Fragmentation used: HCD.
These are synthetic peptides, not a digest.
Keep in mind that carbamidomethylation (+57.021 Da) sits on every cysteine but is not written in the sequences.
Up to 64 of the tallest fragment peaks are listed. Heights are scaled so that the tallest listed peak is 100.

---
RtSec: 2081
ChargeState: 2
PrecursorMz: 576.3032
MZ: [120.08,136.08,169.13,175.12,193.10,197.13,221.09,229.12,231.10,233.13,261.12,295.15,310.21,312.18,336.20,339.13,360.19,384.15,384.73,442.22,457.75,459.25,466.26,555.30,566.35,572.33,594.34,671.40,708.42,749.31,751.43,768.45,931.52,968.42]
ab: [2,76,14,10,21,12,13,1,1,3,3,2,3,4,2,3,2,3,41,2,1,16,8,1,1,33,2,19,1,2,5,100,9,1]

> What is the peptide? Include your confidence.
GYYPVIFHR (99%)

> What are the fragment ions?
mz,ion
120.08,immonium F
136.08,immonium Y
169.13,int. PV-28
175.12,y1
193.10,a2
197.13,int. PV
221.09,b2
233.13,int. YP-28
261.12,int. YP
295.15,y2-17
310.21,int. PVI
312.18,y2
336.20,y5(2+)
360.19,int. YPV
384.15,b3
384.73,y6(2+)
442.22,y3-17
457.75,y7-17(2+)
459.25,y3
466.26,y7(2+)
555.30,y4-17
572.33,y4
594.34,int. PVIFH
671.40,y5
751.43,y6-17
768.45,y6
931.52,y7

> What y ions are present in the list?
y1, y2, y3, y4, y5, y6 and y7.

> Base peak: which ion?
The ion observed at m/z 768.45 is y6. It represents the last 6 residues (PVIFHR), charge 1+.

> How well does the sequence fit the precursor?
The calculated m/z comes out at 576.3035, for an error of -0.4 ppm.